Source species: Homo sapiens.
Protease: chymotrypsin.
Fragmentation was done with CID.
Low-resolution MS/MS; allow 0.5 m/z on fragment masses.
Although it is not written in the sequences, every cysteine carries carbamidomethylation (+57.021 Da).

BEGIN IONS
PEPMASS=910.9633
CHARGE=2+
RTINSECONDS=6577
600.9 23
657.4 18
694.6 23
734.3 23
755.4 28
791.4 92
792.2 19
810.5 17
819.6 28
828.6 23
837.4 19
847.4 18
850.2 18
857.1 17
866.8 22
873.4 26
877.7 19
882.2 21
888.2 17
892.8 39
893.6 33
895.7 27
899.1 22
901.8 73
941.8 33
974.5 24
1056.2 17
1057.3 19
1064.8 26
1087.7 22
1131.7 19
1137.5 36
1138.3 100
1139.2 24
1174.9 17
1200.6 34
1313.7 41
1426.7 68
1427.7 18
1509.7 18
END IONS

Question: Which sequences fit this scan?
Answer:
1. [-17.0265]-QHLENELTHDIITKF (99%)

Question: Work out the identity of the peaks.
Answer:
600.9,b10++
734.3,b6
828.6,b14++
847.4,b7
873.4,y7
901.8,parent-H2O++
974.5,y8
1087.7,y9
1200.6,b10
1313.7,b11
1426.7,b12
1427.7,b12 isotope
1509.7,b13-H2O

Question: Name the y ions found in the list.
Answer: y7, y8 and y9.

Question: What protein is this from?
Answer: Alpha-1-antitrypsin (SERPINA1, P01009), residues 285 to 299.